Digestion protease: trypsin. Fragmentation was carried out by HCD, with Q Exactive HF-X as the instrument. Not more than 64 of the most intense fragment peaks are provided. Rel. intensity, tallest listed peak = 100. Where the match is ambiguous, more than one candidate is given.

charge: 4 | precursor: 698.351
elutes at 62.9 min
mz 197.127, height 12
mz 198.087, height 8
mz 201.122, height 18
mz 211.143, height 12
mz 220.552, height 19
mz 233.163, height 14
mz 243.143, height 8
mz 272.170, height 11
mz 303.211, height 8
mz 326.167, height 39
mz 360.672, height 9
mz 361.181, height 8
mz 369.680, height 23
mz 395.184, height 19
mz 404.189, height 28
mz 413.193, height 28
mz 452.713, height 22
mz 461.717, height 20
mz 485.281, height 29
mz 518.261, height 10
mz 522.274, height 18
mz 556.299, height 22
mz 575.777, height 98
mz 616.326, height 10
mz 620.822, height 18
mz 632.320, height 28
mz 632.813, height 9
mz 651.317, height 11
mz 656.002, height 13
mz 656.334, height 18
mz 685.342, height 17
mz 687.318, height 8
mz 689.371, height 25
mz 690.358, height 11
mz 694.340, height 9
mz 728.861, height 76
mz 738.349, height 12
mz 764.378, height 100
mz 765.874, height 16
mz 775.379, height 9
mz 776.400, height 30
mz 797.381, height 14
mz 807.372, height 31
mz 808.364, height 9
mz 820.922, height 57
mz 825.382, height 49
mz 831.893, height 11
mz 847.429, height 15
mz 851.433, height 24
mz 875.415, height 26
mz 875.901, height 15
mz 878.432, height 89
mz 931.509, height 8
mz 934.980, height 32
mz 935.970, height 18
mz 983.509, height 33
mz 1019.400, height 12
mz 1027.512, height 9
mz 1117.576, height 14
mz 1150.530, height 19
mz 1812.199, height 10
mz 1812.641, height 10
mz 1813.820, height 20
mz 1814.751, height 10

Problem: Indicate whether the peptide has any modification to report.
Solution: No modification to report.

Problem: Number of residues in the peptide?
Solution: 24 residues in total.

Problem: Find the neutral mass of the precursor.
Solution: Taking the proton mass 1.00728 off the m/z and then multiplying by 4 gives 2789.375 Da.

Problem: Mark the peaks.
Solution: [(616.326, "y5"), (556.299, "y9++"), (620.822, "y10++"), (685.342, "y11++"), (728.861, "y12++"), (764.378, "y13++"), (820.922, "y14++"), (878.432, "y15++"), (934.980, "y16++"), (983.509, "y17++"), (656.002, "y17+++"), (522.274, "b4"), (651.317, "b5"), (326.167, "b5++"), (738.349, "b6"), (369.680, "b6++"), (825.382, "b7"), (413.193, "b7++"), (461.717, "b8++"), (518.261, "b9++"), (1150.530, "b10"), (575.777, "b10++"), (632.320, "b11++"), (360.672, "b6-H2O++"), (807.372, "b7-H2O"), (808.364, "b7-NH3"), (404.189, "b7-H2O++"), (452.713, "b8-H2O++"), (831.893, "b15-NH3++"), (797.381, "a7"), (211.143, "int PL"), (656.334, "y17+++ 13C")]

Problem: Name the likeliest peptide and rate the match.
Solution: DRIHESSPLDLASEEPERLPCLQR
Confidence: confident

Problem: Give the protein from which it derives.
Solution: Ankyrin repeat and SOCS box protein 6 (ASB6, Q9NWX5), residues 133 to 156.

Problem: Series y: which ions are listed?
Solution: y5, y9, y10, y11, y12, y13, y14, y15, y16 and y17.